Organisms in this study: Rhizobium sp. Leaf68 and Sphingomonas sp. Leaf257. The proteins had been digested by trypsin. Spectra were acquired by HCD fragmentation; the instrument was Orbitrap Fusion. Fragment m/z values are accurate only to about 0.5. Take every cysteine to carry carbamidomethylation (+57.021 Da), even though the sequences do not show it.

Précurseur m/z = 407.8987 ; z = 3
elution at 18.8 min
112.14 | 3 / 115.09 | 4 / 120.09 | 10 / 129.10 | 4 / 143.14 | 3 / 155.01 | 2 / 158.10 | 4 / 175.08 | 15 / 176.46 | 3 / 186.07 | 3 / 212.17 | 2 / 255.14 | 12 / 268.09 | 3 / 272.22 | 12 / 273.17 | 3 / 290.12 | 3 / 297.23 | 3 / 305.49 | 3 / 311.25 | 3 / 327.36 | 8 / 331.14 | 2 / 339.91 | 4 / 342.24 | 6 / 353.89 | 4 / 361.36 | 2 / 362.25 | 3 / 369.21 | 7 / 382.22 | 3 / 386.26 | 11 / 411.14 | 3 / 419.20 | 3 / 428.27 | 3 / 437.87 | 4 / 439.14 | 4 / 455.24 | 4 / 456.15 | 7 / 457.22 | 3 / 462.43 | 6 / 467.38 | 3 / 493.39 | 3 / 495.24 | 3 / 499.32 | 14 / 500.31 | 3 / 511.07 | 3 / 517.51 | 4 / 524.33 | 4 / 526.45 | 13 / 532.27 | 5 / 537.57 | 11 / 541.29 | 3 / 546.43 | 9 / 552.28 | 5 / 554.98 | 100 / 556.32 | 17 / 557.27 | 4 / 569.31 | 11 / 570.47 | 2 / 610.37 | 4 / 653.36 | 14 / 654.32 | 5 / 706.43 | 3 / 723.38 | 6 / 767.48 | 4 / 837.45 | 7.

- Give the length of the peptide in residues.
  11 residues long.

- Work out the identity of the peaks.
  - a2, 143.14
- y1-NH3, 158.10
- y1, 175.08
- y2-NH3, 255.14
- y2, 272.22
- b7 2+, 362.25
- y3-NH3, 369.21
- y3, 386.26
- b4, 455.24
- y4, 499.32
- y4 iso1, 500.31
- b10 2+, 524.33
- y9 2+, 526.45
- y10 2+, 554.98
- y5, 556.32
- y5 iso1, 557.27
- b5, 569.31
- b5 iso1, 570.47
- y6, 653.36
- y6 iso1, 654.32
- b7, 723.38
- y7, 767.48

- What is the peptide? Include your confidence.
  IGQRNPGLNPR, probability 99%

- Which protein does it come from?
  Integration host factor subunit beta (HKX05_18815, A0A7Y7QTC3, Sphingomonas sanguinis), residues 10 to 20; number of other genes with the same peptide: 1.